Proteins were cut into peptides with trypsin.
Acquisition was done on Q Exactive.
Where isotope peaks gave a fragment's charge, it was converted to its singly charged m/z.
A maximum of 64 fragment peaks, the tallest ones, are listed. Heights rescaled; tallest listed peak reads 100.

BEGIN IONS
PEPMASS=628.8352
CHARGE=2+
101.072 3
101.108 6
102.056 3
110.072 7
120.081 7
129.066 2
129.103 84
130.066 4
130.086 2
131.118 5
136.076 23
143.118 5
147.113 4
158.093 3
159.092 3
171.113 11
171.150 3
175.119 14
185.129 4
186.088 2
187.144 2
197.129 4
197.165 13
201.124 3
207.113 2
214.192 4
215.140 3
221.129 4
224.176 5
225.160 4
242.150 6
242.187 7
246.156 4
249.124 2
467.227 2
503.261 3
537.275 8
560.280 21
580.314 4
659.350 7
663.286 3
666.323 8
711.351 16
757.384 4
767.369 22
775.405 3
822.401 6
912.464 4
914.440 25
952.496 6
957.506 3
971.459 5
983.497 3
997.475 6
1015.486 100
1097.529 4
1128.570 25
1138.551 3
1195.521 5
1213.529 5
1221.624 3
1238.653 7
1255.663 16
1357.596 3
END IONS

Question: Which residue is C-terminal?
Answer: R = arginine.

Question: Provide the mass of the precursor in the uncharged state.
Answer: Computed: 1255.656 Da. Method: (m/z − 1.00728) × 2.

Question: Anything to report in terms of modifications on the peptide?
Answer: The answer is no.

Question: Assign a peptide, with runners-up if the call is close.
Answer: KITFTEFNTR (confidence 99%)

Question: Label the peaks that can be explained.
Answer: 101.11 = a1+, 102.06 = imm E, 120.08 = imm F, 158.09 = y1-NH3+, 175.12 = y1+, 187.14 = int IT-CO, 197.13 = int IT-H2O, 214.19 = a2+, 215.14 = int IT, 221.13 = int TF-CO, 224.18 = b2-H2O+, 225.16 = b2-NH3+, 242.19 = b2+, 249.12 = int TF, 537.28 = y4+, 666.32 = y5+, 767.37 = y6+, 914.44 = y7+, 997.48 = y8-H2O+, 1015.49 = y8+, 1128.57 = y9+

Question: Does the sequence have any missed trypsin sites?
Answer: Cleavage was missed after K1, for a total of 1.